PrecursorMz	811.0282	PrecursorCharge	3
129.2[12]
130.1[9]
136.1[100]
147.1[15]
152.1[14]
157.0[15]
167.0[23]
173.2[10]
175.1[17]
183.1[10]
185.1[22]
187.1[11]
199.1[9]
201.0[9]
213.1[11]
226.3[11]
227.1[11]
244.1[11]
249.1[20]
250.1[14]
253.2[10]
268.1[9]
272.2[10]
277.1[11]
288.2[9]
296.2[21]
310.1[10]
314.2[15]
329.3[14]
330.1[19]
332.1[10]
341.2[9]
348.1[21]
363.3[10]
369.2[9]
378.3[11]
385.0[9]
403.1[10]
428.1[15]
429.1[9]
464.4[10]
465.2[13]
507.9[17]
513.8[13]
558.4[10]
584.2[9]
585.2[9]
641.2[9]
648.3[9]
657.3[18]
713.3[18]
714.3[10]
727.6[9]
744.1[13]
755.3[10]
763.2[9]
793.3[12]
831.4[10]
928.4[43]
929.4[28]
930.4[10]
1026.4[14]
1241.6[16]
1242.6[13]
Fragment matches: y1 (175.1) | y3 (363.3) | y6 (755.3) | y6^2 (378.3) | y9 (1026.4) | y9^2 (513.8) | y14^2 (763.2) | b2 (277.1) | b3 (348.1) | b7 (793.3) | y1-H2O (157.0) | y5-NH3 (641.2) | y6-H3PO4 (657.3) | y8-H3PO4 (831.4) | y9-H3PO4 (928.4) | y12-H3PO4 (1241.6) | a2 (249.1) | immonium Y (136.1)
Interpretation: YLAEDSNISVPSEPSSPQS(ph)STR (prob. 75%); alternatively YLAEDSNISVPSEPSSPQSS(ph)TR (prob. 15%); alternatively YLAEDSNISVPSEPSSPQSST(ph)R (prob. 5%)
These differ only in where the modification sits.
Source protein: Serine/threonine-protein kinase PRP4 homolog (Prp4k, Q61136)
Measured neutral mass: 2430.063 Da

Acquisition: The sample analysed here came from Mus musculus. The spectra were recorded on Orbitrap Fusion Lumos. MS2 resolution: low (0.5 m/z tolerance).